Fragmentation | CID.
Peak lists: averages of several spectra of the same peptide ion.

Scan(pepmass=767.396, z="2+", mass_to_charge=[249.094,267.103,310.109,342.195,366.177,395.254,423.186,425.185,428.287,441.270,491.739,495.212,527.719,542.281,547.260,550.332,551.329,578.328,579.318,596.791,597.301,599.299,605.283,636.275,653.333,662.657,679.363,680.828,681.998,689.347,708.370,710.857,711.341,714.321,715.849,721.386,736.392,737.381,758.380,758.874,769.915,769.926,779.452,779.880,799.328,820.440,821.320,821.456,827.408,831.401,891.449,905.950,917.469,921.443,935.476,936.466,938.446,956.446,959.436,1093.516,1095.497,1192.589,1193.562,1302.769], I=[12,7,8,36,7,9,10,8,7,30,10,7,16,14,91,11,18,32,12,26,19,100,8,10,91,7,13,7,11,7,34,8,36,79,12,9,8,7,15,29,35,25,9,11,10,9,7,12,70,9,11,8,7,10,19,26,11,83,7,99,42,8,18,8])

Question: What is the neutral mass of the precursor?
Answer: Applying (m/z − 1.00728) × 2 yields 1532.777 Da.

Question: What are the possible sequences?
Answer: IDLVHELDGHVMR (confident, 99%)

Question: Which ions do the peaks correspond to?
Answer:
- int HE-H2O, 249.094
- int HE, 267.103
- int DGH, 310.109
- b3, 342.195
- int VHE, 366.177
- b4, 441.270
- int HELD, 495.212
- y4, 542.281
- y9(2+), 547.260
- a5, 550.332
- b5, 578.328
- y10(2+), 596.791
- y10(2+) iso1, 597.301
- y5, 599.299
- y11(2+), 653.333
- b6-H2O, 689.347
- y12(2+), 710.857
- y6, 714.321
- precursor-H2O(2+), 758.380
- precursor-NH3(2+), 758.874
- b7, 820.440
- y7, 827.408
- b8-H2O, 917.469
- b8, 935.476
- y8-H2O, 938.446
- y8, 956.446
- y9, 1093.516
- y10, 1192.589

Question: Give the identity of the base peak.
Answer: m/z: 599.299 | Ion: y5 | Description: the last 5 residues (GHVMR), charge 1+